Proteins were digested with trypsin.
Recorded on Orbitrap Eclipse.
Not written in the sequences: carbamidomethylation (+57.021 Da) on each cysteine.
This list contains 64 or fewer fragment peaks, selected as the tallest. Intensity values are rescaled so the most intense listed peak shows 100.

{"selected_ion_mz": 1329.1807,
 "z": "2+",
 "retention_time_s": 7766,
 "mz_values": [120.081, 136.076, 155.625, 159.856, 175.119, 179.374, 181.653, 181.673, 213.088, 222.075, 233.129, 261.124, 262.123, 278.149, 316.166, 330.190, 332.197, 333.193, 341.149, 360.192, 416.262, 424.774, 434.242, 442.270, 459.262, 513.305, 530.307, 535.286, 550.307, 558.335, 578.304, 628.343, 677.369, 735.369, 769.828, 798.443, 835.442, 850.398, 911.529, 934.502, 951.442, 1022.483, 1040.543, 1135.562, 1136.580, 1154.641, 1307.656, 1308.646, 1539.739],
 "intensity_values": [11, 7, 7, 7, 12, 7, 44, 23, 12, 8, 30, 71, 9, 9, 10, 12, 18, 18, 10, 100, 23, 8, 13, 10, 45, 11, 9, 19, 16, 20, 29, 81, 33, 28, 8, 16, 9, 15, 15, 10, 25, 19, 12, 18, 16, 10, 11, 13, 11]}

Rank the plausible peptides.
* AFPYVVVTGIAMTTALATDAETTWK [near certain]

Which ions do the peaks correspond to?
120.081  imm F
136.076  imm Y
316.166  b3
333.193  y2
360.192  PYV internal
434.242  y3
459.262  PYVV internal
535.286  y4
550.307  a5
558.335  PYVVV internal
578.304  b5
677.369  b6
735.369  y6
850.398  y7
934.502  b9
951.442  y8
1022.483  y9
1040.543  y20²⁺
1135.562  y10
1307.656  y12
1539.739  y14

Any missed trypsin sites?
Missed sites: 0.

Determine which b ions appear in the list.
b3, b5, b6 and b9.